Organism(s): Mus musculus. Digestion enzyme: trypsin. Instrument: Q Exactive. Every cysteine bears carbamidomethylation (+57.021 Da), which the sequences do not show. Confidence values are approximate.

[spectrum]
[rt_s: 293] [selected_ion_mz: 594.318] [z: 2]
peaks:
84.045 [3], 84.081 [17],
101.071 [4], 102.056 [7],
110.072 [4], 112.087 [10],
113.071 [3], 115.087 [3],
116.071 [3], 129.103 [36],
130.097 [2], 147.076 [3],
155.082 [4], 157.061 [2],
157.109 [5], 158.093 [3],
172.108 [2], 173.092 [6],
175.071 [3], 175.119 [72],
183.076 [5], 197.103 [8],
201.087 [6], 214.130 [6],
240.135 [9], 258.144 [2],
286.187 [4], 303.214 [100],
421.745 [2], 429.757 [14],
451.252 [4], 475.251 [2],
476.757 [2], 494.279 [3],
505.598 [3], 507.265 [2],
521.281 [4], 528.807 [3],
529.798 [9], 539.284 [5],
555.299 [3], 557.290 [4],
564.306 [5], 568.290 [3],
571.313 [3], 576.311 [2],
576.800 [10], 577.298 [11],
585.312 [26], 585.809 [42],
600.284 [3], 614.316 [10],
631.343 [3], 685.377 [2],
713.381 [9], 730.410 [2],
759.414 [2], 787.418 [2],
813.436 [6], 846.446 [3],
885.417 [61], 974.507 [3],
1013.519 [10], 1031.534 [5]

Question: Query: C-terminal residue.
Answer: R = arginine.

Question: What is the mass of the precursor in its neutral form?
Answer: Result 1186.621 Da; calc: (m/z − 1.00728) × 2.

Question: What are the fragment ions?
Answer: {"y(1) +R": 175.119, "y(4) +YHR": 631.343, "y(5) +V": 730.410, "y(6) 2+ +K": 429.757, "y(7) 2+ +E": 494.279, "y(8) 2+ +A": 529.798, "b(2) +EA": 201.087, "b(5) +EKV": 557.290, "b(8) +YHR": 1013.519, "b(8) 2+": 507.265, "y(1)-H2O": 157.109, "y(1)-NH3": 158.093, "y(3)-NH3": 451.252, "y(4)-NH3": 614.316, "y(5)-NH3": 713.381, "y(8)-NH3 2+": 521.281, "b(2)-H2O": 183.076, "b(5)-H2O": 539.284, "a(1)": 102.056, "a(2)": 173.092, "precursor-H2O 2+": 585.312, "precursor-NH3 2+": 585.809, "int EK-H2O": 240.135, "int EK": 258.144, "Imm-E-H2O": 84.045, "Imm-K-NH3": 84.081, "Imm-H": 110.072, "Imm-R-NH3": 112.087}

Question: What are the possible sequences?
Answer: EAEKVYHRR - firm

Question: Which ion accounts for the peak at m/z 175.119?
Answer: That peak, m/z 175.119, is y(1): the last residue (R), charge 1+.

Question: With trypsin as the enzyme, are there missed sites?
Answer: Yes: after K4 and R8 (2 in all).